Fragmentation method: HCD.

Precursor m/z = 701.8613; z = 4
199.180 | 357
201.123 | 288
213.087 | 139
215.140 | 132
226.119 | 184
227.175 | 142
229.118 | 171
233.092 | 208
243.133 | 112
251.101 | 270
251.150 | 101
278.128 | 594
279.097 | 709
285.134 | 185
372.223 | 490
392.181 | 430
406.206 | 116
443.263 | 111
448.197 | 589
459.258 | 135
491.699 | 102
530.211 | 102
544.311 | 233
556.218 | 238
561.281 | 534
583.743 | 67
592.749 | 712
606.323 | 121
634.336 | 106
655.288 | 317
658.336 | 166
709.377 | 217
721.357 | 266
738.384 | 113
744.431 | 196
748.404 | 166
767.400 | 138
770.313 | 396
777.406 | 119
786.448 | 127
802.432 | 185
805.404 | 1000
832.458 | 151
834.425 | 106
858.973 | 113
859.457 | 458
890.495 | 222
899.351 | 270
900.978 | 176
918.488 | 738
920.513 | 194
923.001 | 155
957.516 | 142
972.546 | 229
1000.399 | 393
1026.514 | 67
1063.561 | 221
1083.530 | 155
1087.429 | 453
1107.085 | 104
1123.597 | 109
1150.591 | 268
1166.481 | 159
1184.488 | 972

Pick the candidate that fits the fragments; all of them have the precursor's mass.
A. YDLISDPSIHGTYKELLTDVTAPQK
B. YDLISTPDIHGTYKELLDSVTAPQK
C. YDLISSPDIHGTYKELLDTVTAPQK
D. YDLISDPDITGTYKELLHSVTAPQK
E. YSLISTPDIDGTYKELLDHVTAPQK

C.

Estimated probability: 0.99
Matched peaks: 251.10 (a2), 279.10 (b2), 372.22 (y3), 392.18 (b3), 443.26 (y4), 544.31 (y5), 709.38 (y19+++), 721.36 (b19+++), 738.38 (y20+++), 744.43 (y7), 767.40 (y21+++), 832.46 (y15++), 859.46 (y8), 900.98 (y16++), 957.52 (y17++), 972.55 (y9), 1063.56 (y19++), 1107.09 (y20++), 1150.59 (y21++)